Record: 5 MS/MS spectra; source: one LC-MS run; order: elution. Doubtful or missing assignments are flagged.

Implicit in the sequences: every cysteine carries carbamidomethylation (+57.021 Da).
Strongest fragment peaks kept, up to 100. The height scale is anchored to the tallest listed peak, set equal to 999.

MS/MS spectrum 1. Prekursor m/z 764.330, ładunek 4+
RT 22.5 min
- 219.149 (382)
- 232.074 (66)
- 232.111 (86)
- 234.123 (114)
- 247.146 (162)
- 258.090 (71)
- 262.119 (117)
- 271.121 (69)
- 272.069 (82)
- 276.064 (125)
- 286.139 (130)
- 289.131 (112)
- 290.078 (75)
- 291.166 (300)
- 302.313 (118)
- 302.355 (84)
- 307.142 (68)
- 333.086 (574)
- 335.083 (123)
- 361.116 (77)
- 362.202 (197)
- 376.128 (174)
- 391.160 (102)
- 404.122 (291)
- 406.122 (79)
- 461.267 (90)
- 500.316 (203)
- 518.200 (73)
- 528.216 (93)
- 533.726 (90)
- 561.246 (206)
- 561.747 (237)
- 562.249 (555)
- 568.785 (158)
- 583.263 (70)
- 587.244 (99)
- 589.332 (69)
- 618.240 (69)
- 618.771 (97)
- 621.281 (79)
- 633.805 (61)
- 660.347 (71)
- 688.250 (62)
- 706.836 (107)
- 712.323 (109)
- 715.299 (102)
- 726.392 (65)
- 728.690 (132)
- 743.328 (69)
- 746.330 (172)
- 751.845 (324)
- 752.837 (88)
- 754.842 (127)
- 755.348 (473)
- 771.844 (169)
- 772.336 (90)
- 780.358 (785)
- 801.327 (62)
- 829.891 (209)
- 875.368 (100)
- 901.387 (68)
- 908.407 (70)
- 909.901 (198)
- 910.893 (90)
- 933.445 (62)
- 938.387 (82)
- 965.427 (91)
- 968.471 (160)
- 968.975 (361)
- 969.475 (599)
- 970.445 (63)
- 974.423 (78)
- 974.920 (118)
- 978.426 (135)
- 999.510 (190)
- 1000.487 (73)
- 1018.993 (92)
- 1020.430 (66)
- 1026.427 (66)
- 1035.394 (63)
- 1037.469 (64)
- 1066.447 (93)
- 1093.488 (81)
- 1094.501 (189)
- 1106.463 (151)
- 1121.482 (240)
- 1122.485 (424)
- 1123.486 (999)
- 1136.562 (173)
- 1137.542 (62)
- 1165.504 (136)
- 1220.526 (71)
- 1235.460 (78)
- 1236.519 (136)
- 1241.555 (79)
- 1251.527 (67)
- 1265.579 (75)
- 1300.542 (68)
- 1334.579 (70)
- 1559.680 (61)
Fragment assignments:
y5: 500.316
y6 +C: 660.347
y9 +CSA: 978.426
y11 +NQ: 1220.526
y12 +N: 1334.579
y14^2 +PA: 751.845
y15 +G: 1559.680
y15^2: 780.358
y16^2 +V: 829.891
y17^2 +C: 909.901
y18^2 +E: 974.423
b2 +CK: 289.131
b6: 746.330
b7 +E: 875.368
b8 +C: 1035.394
b8^2: 518.200
b9 +A: 1106.463
b10 +E: 1235.460
b10^2: 618.240
y14-NH3^2: 743.328
y15-NH3^2: 771.844
y17-NH3^2: 901.387
y18-H2O^2: 965.427
b2-H2O: 271.121
b4-H2O: 528.216
int(ECA): 361.116
int(QCS): 376.128
int(PCSLE): 587.244
y18^2 M+1: 974.920
Possible sequences:
  CKPCSLECAECVGPANNQCSACPAGKK at M+1	90%
Modified residues: only the fixed ones; Intensity explained: 26%; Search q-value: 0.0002; Neutral mass: 3053.291 Da (M+1 peak)

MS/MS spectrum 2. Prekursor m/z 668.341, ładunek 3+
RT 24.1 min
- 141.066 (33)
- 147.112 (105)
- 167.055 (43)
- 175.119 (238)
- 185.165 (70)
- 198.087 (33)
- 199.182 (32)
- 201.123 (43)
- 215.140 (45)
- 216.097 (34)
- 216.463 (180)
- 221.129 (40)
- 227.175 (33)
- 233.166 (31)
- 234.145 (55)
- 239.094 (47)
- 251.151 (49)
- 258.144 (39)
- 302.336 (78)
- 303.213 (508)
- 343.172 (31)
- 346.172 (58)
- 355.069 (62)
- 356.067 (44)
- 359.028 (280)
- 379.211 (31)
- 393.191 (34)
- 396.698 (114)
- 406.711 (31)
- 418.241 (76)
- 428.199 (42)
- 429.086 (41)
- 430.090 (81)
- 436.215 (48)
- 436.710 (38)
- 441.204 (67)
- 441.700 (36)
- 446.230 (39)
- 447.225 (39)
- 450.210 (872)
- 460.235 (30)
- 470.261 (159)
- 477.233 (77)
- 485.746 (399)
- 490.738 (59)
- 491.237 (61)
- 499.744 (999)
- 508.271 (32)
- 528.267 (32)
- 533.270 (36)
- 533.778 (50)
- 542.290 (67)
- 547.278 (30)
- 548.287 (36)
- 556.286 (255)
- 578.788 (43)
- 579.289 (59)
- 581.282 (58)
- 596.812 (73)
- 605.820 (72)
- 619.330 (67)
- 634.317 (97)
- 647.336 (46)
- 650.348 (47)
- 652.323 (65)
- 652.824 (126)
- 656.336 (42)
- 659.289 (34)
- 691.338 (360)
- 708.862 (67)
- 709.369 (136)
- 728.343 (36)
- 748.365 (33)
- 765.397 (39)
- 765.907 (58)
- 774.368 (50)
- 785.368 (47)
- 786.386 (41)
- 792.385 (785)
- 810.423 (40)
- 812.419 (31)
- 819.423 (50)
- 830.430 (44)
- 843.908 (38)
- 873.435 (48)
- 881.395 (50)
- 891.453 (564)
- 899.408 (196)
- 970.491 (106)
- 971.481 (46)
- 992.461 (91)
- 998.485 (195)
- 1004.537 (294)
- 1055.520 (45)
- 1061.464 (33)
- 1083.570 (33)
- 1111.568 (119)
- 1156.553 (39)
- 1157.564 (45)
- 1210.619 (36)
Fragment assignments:
y1 +R: 175.119
y2 +K: 303.213
y3 +D: 418.241
y4 +D: 533.270
y5 +T: 634.317
y6 +G: 691.338
y6^2: 346.172
y7 +T: 792.385
y7^2: 396.698
y8 +V: 891.453
y8^2: 446.230
y9 +L: 1004.537
y15^2: 830.430
b3 +ADR: 343.172
b5 +HT: 581.282
b6 +F: 728.343
b7 +G: 785.368
b7^2: 393.191
b8 +N: 899.408
b8^2: 450.210
b9 +V: 998.485
b9^2: 499.744
b10 +L: 1111.568
b10^2: 556.286
b11 +V: 1210.619
b11^2: 605.820
b12^2 +T: 656.336
y7-H2O: 774.368
y8-H2O: 873.435
b8-H2O: 881.395
b8-H2O^2: 441.204
b8-NH3^2: 441.700
b9-H2O^2: 490.738
b9-NH3^2: 491.237
b10-H2O^2: 547.278
b11-H2O^2: 596.812
b12-H2O^2: 647.336
a9: 970.491
a10: 1083.570
int(VT): 201.123
int(VTG): 258.144
Possible sequences:
  ADRHTFGNVLVTGTDDKR at M+1	99%
Modified residues: none; Intensity explained: 65%; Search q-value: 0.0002; Neutral mass: 2002.001 Da (M+1 peak)

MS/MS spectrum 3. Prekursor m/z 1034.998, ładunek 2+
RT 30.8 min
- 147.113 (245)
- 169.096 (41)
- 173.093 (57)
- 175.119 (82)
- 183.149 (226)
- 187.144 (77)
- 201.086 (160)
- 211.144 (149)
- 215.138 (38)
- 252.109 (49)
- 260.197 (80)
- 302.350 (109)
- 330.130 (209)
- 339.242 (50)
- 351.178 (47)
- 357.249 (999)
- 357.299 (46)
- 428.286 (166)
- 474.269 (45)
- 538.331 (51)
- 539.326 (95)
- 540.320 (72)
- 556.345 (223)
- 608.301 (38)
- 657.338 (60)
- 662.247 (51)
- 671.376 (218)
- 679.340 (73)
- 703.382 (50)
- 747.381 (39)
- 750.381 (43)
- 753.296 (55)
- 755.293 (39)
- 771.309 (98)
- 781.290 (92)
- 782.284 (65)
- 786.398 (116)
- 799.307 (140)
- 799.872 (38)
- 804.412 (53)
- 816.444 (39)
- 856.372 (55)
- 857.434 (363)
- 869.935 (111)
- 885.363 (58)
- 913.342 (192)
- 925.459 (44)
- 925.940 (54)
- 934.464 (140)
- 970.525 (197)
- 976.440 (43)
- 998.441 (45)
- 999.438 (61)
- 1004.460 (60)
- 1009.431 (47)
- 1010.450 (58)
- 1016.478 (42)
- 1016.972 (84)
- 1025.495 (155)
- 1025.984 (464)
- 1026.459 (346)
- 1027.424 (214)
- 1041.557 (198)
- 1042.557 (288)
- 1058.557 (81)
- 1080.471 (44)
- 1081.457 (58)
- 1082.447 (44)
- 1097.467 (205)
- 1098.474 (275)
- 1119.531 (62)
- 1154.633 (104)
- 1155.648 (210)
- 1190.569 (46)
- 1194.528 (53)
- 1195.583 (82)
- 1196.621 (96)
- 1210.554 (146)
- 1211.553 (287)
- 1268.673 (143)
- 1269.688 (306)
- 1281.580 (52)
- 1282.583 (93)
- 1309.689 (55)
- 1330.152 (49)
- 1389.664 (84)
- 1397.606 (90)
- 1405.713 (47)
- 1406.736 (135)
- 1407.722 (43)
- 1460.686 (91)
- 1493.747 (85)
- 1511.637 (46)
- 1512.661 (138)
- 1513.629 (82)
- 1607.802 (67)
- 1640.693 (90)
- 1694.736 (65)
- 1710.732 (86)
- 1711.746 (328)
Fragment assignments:
y1 +K: 147.113
y2 +I: 260.197
y3 +P: 357.249
y4 +A: 428.286
y5 +Q: 556.345
y6 +D: 671.376
y7 +D: 786.398
y8 +A: 857.434
y9 +I: 970.525
y10 +A: 1041.557
y11 +L: 1154.633
y12 +N: 1268.673
y13^2 +H: 703.382
b2 +AE: 201.086
b3 +E: 330.130
b6 +MNS: 662.247
b7 +H: 799.307
b8 +N: 913.342
b10 +LA: 1097.467
b11 +I: 1210.554
b12 +A: 1281.580
b14 +DD: 1511.637
b16 +QA: 1710.732
y5-NH3: 539.326
b7-H2O: 781.290
b7-NH3: 782.284
a2: 173.093
a7: 771.309
p-NH3^2: 1025.495
int(AP): 169.096
int(PI-CO): 183.149
int(PI): 211.144
int(HN): 252.109
y10 M+1: 1042.557
b10 M+1: 1098.474
b11 M+1: 1211.553
b12 M+1: 1282.583
b16 M+1: 1711.746
Possible sequences:
  AEEMNSHNLAIADDQAPIK at M+2	80%
  AEEMNSHN(+0.98)LAIADDQAPIK at M+1	15%
Neutral mass: 2067.981 Da (M+2 peak)

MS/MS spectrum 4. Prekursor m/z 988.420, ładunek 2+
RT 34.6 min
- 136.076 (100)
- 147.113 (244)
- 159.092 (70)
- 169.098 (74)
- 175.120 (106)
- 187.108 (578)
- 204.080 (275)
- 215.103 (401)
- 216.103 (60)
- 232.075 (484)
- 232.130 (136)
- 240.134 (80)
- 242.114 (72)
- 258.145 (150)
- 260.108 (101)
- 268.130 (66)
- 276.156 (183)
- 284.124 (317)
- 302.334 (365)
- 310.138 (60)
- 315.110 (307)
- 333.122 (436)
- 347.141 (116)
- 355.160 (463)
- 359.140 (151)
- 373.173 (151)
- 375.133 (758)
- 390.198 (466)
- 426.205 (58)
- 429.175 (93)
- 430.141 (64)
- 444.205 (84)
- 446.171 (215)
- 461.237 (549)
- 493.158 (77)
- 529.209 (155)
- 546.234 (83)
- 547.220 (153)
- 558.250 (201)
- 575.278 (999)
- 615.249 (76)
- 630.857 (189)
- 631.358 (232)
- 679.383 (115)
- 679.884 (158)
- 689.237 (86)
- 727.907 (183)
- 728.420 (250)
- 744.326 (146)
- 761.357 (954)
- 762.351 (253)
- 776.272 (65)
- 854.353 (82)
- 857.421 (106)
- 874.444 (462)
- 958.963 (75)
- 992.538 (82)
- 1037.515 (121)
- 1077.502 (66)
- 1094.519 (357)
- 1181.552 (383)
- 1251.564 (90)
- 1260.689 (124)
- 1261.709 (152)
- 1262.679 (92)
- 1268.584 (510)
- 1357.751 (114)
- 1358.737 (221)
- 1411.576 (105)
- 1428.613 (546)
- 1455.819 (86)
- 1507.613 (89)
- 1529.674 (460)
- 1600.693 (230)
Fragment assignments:
y1 +K: 147.113
y2 +E: 276.156
y3 +N: 390.198
y4 +A: 461.237
y5 +N: 575.278
y6 +W: 761.357
y7 +L: 874.444
y8 +Y: 1037.515
y9 +G: 1094.519
y10 +S: 1181.552
y11 +S: 1268.584
y12 +C: 1428.613
y13 +T: 1529.674
y14 +A: 1600.693
b2 +DV: 215.103
b3 +C: 375.133
b4 +A: 446.171
b5 +T: 547.220
y2-H2O: 258.145
y3-NH3: 373.173
y4-NH3: 444.205
y5-NH3: 558.250
y6-NH3: 744.326
y7-NH3: 857.421
y9-NH3: 1077.502
y11-NH3: 1251.564
y12-NH3: 1411.576
b5-H2O: 529.209
b6-H2O: 689.237
b7-H2O: 776.272
a2: 187.108
a3: 347.141
int(CA-CO): 204.080
int(CA): 232.075
int(VC): 260.108
int(CAT-H2O): 315.110
int(CAT): 333.122
int(NANE): 429.175
imm(Y): 136.076
imm(W): 159.092
Possible sequences:
  DVCATCSSGYLWNANEK at M+1	99%
Modified residues: only the fixed ones; Intensity explained: 71%; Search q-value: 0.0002; Neutral mass: 1974.825 Da (M+1 peak)

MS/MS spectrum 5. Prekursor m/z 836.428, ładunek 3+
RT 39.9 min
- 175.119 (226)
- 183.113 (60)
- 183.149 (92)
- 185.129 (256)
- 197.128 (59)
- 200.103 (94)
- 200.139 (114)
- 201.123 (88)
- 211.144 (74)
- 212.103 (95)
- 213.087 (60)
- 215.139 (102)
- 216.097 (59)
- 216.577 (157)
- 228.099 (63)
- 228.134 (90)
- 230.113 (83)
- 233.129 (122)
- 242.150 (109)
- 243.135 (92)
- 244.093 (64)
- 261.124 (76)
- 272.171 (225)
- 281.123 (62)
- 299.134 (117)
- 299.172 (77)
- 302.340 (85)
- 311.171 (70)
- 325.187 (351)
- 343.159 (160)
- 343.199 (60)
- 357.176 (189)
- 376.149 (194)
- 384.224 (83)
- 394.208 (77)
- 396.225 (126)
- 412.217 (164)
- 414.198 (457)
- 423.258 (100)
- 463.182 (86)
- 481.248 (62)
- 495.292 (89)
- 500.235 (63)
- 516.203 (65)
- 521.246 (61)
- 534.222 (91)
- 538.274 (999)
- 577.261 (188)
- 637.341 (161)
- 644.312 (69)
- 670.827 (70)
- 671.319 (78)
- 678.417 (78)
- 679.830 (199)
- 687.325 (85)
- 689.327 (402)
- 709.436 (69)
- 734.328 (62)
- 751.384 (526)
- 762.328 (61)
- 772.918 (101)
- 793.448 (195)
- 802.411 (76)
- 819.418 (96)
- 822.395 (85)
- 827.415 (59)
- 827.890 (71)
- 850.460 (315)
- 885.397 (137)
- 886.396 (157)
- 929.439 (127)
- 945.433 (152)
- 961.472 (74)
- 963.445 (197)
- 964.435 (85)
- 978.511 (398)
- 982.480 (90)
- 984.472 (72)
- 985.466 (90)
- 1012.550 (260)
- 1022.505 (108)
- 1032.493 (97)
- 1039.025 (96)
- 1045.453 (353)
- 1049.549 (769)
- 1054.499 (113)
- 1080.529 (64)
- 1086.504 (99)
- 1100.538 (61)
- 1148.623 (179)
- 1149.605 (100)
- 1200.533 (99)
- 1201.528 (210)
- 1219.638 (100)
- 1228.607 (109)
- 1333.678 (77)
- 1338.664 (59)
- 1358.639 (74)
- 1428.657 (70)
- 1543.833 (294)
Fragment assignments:
y1 +R: 175.119
y4 +PHE: 538.274
y5 +V: 637.341
y6 +N: 751.384
y7 +V: 850.460
y8 +Q: 978.511
y9 +A: 1049.549
y10 +V: 1148.623
y14: 1543.833
y19^2: 1039.025
b2 +IA: 185.129
b3 +G: 242.150
b4 +T: 343.199
b10: 963.445
y4-NH3: 521.246
y4-NH3^2: 261.124
y8-NH3^2: 481.248
b4-H2O: 325.187
b5-H2O: 412.217
b10-H2O: 945.433
int(PL-CO): 183.149
int(VP): 197.128
int(AQ): 200.103
int(LN-CO): 200.139
int(PL): 211.144
int(AGT-H2O): 212.103
int(LN): 228.134
int(AGT): 230.113
int(LNA): 299.172
int(NVP): 311.171
int(GTSP): 343.159
int(PYD): 376.149
int(APLN): 396.225
int(SPYD): 463.182
int(PLNAV): 495.292
int(PYDSA): 534.222
Possible sequences:
  IAGTSPYDSAPLNAVAQVNVPHER at M+1	99%
Modified residues: none; Intensity explained: 49%; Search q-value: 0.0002; Neutral mass: 2506.262 Da (M+1 peak)

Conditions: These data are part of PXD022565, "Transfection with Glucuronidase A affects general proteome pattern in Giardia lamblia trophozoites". The sample was sourced from Giardia duodenalis assemblage B. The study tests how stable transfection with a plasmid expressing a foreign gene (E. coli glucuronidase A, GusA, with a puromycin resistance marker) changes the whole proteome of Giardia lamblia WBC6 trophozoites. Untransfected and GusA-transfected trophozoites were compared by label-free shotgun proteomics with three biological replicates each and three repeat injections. The sample: strain: WBC6; material: trophozoites; genotype: wild type (untransfected); medium: modified TYI-S-33. The digestion used trypsin. Fragmentation was carried out by HCD, with Q Exactive HF as the instrument.